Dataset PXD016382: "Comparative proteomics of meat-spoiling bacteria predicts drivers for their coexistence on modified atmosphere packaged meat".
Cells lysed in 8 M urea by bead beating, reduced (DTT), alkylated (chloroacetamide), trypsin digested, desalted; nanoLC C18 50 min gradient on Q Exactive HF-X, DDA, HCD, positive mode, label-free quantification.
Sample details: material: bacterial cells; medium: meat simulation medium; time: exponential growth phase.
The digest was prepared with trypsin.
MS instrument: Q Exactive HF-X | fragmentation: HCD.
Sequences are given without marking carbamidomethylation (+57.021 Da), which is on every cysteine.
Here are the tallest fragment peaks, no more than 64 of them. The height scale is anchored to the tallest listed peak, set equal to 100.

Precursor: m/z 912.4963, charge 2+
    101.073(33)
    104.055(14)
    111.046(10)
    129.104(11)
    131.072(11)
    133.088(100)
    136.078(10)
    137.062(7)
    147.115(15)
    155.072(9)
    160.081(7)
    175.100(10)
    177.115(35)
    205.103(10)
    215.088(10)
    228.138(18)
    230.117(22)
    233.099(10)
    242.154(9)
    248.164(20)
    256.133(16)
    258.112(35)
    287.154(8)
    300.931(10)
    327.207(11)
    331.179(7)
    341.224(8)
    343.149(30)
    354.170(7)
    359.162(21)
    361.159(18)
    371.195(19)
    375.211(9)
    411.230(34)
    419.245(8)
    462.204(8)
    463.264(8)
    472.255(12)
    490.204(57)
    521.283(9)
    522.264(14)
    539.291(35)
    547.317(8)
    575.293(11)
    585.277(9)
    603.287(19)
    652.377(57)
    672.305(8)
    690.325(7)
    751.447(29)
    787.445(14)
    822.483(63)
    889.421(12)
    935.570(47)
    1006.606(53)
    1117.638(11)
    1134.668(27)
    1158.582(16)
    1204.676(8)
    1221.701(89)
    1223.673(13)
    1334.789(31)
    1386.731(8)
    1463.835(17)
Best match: MTQELSQAIAVLQYTK (99%)
Backbone bonds with an ion: 14 of 15
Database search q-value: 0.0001
From protein: RNA polymerase sigma-54 factor (rpoN, A0A1D2LU76)
Protein's organism: Brochothrix thermosphacta
Annotated peaks: 1221.701: y11, 822.483: y7, 490.204: b4, 652.377: y5, 1006.606: y9, 935.570: y8, 258.112: int(QE), 539.291: y4, 411.230: y3, 101.073: Imm-Q, 1334.789: y12, 343.149: b3-H2O, 751.447: y6, 1134.668: y10, 230.117: int(TQ), 359.162: int(TQE), 248.164: y2, 371.195: int(QEL), 603.287: b5, 361.159: b3, 1463.835: y13, 147.115: y1, 104.055: Imm-M, 787.445: y14-H2O 2+, 522.264: y4-NH3, 889.421: b8, 1117.638: y10-NH3, 129.104: y1-H2O, 575.293: a5, 233.099: b2, 215.088: b2-H2O, 136.078: Imm-Y, 205.103: a2, 242.154: int(LQ), 585.277: b5-H2O, 521.283: y4-H2O, 672.305: b6-H2O, 1204.676: y11-NH3, 341.224: int(VLQ), 690.325: b6